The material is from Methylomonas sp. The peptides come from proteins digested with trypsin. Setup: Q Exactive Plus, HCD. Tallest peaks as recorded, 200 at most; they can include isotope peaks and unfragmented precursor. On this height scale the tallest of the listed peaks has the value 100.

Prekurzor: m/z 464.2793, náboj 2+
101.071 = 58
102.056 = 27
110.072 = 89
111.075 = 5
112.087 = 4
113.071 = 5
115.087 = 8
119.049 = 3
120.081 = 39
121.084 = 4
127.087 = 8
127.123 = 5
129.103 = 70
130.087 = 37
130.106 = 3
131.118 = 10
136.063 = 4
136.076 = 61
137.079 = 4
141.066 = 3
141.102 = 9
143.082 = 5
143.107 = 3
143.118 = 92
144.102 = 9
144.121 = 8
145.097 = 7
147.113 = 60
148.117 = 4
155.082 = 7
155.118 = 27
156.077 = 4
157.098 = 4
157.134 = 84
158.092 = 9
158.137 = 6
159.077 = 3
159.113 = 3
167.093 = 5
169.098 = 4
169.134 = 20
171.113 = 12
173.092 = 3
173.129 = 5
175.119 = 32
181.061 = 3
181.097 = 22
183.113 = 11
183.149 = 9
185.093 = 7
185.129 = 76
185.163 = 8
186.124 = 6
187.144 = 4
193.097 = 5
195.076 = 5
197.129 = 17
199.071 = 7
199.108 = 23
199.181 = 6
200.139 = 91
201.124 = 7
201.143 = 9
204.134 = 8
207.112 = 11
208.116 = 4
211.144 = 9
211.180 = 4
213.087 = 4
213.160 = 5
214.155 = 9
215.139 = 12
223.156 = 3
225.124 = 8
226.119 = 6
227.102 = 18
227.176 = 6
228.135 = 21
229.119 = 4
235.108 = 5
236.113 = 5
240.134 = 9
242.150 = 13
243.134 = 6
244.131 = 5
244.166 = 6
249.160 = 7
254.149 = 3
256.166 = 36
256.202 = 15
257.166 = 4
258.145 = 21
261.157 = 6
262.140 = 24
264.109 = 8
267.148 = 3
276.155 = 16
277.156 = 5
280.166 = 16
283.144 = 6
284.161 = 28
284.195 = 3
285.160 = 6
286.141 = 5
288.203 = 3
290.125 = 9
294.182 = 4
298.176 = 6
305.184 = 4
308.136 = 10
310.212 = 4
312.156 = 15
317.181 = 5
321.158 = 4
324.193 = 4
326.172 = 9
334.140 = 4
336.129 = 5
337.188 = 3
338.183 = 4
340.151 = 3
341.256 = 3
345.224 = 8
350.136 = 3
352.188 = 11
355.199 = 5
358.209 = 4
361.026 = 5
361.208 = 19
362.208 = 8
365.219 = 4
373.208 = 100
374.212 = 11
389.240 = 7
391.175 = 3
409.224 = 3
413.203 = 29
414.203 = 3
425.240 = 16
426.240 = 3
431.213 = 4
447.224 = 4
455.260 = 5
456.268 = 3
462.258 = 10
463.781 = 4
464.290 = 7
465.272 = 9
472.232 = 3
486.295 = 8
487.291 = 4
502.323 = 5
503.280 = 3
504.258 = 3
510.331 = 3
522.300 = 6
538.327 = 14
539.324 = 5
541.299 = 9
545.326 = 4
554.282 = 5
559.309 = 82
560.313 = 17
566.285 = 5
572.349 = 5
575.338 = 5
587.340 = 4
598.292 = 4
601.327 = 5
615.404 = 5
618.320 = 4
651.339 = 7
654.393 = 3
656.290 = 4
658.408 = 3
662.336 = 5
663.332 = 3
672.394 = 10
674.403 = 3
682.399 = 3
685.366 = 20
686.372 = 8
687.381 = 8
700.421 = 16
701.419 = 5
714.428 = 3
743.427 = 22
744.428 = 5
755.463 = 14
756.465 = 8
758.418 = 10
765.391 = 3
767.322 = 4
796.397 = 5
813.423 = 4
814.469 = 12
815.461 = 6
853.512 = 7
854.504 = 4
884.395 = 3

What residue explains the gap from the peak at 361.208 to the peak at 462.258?
Subtraction gives 101.050, which matches the residue mass of threonine (T) (101.048).

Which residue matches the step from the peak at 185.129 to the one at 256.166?
The peaks are 71.037 apart, matching alanine (A) with residue mass 71.037.

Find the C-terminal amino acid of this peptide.
Lysine, written K.

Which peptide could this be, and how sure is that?
LAALPTVDK
How sure: 99%
Not ruled out: none found

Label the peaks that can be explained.
147.113 → y1+ +K
262.140 → y2+ +D
361.208 → y3+ +V
462.258 → y4+ +T
559.309 → y5+ +P
672.394 → y6+ +L
743.427 → y7+ +A
814.469 → y8+ +A
185.129 → b2+ +LA
256.166 → b3+ +A
129.103 → y1-H2O+
130.087 → y1-NH3+
244.131 → y2-H2O+
541.299 → y5-H2O+
157.134 → a2+
280.166 → internal PTV-H2O
298.176 → internal PTV
413.203 → internal PTVD
130.106 → y1-H2O+ iso1
148.117 → y1+ iso1
158.137 → a2+ iso1
414.203 → internal PTVD iso1
560.313 → y5+ iso1
744.428 → y7+ iso1

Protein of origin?
Hopanoid biosynthesis-associated RND transporter HpnN (A1356_09890, A0AA91I6S3, Methylomonas koyamae), residues 536 to 544; it is shared, with other genes numbering 1.

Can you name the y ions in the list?
y1, y2, y3, y4, y5, y6, y7 and y8.

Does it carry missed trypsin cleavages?
None present.

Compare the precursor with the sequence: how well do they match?
From the calculated m/z, 464.2791, an error of +0.4 ppm follows.